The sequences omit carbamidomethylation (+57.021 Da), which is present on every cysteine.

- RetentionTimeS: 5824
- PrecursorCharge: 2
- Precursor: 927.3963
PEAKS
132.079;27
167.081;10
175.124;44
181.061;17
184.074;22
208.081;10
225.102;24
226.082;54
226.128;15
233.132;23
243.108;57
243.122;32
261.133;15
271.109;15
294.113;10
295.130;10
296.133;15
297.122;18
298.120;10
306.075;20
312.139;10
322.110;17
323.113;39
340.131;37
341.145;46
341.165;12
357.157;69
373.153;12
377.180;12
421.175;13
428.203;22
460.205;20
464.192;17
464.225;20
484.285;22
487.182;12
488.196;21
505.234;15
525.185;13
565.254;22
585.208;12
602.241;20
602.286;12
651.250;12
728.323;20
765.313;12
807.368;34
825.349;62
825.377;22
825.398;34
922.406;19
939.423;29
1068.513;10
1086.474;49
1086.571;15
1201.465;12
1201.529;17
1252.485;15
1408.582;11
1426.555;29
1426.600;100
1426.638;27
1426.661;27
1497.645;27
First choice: NQNAPQDFNPYTSSDR
How sure: confident, 99%
Explained intensity: 37%; Neutral mass: 1852.778 Da; Cleavage: one end was not made by the enzyme; Order not shown by the fragments: N1-Q2, P5-Q6, T12-S13, S14-R16
Ion assignments: 357.16 [b3]; 243.11 [b2]; 226.08 [b2-NH3]; 1086.47 [y9]; 341.15 [internal-PQD]; 340.13 [b3-NH3]; 807.37 [y7-H2O]; 939.42 [y8]; 1426.64 [y12]; 1497.65 [y13]; 225.10 [b2-H2O]; 565.25 [y5]; 825.38 [y7]; 728.32 [y6]; 922.41 [y8-NH3]; 1201.53 [y10]; 377.18 [y3]

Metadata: The sample: organism: Helicobacter pylori. Cleaved with trypsin.